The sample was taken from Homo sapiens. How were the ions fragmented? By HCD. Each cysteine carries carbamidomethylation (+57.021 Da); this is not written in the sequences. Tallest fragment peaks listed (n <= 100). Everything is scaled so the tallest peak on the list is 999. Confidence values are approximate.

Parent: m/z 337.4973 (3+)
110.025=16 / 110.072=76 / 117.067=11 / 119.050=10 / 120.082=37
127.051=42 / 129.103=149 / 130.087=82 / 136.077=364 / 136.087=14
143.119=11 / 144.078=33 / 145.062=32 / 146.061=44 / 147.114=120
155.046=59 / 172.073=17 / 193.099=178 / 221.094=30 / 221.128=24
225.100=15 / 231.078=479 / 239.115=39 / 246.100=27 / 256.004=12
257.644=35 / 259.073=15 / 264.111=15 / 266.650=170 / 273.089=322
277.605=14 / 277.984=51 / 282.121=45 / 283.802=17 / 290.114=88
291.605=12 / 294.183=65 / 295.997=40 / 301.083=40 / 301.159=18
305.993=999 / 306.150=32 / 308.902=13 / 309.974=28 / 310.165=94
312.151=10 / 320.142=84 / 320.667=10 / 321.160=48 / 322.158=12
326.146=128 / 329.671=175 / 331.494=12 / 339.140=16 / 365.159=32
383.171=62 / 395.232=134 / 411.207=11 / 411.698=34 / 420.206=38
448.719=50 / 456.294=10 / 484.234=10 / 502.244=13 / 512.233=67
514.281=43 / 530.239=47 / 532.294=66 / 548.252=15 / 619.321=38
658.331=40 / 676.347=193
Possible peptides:
* NGYGSHTFK: 0.99
Elemental formula: C45H63N13O14
Intensity explained: 44%
Bonds covered: 8 of 8
Protein match: Catalase (CAT, P04040)
Species: Homo sapiens
Measured neutral mass: 1009.470 Da
Residues whose order the peaks leave open: none
Fragment annotation: 136.077: imm Y | 676.347: y6 | 329.671: y6-H2O 2+ | 266.650: y4 2+ | 129.103: y1-H2O | 395.232: y3 | 326.146: int. SHT | 147.114: y1 | 310.165: y5 2+ | 130.087: y1-NH3 | 110.072: imm H | 532.294: y4 | 294.183: y2 | 383.171: int. GSHT | 155.046: b2-NH3 | 448.719: y8 2+ | 282.121: int. GSH | 514.281: y4-H2O | 658.331: y6-H2O | 420.206: y7 2+ | 619.321: y5 | 120.082: imm F | 257.644: y4-H2O 2+ | 411.698: y7-NH3 2+ | 144.078: a2 | 301.159: y5-H2O 2+ | 172.073: b2 | 264.111: int. GSH-H2O | 331.494: prec-H2O 3+ | 411.207: y7-H2O 2+